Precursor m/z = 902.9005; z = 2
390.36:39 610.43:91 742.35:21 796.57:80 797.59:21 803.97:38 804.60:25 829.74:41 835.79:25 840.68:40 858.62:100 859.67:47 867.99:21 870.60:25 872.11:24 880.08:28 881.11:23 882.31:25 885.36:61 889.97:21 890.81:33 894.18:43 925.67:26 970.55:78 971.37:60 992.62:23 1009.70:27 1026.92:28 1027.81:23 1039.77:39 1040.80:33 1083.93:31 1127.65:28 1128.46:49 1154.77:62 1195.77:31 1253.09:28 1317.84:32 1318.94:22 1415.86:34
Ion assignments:
390.36,y3
610.43,y5
796.57,y6
797.59,y6 iso1
803.97,y12(2+)
894.18,parent-H2O(2+)
925.67,y7
992.62,b8-NH3
1009.70,b8
1039.77,y8
1154.77,y9
1195.77,b9
1317.84,y10
1318.94,y10 iso1
1415.86,b11
Likeliest peptide: VVAW[+31.9898]YDNEWGYSQR
Match confidence: good
Error: +0.7 ppm | Share of listed intensity explained: 40% | Bond coverage: 8 of 13 | Precursor neutral mass: 1803.786 Da | Order not fixed by the main ion series: A3-W4, G10-Y11, S12-R14

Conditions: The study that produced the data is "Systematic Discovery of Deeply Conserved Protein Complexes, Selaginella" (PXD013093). Sample source (organism): Selaginella moellendorffii. Experimental condition: run type: fraction series; material: green tissue; extract: native protein extract, size exclusion chromatography; fraction: SEC fraction 06. The peptides come from proteins digested with trypsin. Spectra were acquired on Orbitrap Fusion Lumos. Low-resolution MS/MS; allow 0.5 m/z on fragment masses.